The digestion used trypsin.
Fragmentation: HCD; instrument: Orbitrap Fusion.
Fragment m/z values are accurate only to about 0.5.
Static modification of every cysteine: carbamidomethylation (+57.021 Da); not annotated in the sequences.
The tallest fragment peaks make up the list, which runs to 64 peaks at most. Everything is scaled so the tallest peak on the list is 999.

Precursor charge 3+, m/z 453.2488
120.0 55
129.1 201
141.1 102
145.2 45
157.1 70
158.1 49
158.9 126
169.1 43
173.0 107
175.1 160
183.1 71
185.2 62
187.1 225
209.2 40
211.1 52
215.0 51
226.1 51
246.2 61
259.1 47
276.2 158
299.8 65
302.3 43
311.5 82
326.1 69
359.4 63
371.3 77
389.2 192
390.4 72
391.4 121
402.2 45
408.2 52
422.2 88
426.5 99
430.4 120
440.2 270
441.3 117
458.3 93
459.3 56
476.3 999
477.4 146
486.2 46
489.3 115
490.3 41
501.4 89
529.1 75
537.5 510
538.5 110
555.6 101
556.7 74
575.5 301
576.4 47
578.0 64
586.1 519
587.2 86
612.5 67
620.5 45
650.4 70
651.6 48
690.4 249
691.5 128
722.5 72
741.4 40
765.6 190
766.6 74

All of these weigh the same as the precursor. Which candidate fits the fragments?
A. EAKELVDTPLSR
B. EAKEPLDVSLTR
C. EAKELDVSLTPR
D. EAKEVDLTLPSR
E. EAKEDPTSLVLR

The answer is EAKEPLDVSLTR, option B. Per candidate, the matched b and y ions number 2 for A, 10 for B, 4 for C, 3 for D and 4 for E.

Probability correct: 0.99
Ion assignments: [(157.1, "y1-H2O"), (173.0, "a2"), (175.1, "y1"), (276.2, "y2"), (371.3, "y3-H2O"), (389.2, "y3"), (440.2, "b4-H2O"), (458.3, "b4"), (476.3, "y4"), (477.4, "y4 M+1"), (575.5, "y5"), (576.4, "y5 M+1"), (650.4, "b6-H2O"), (690.4, "y6"), (691.5, "y6 M+1")]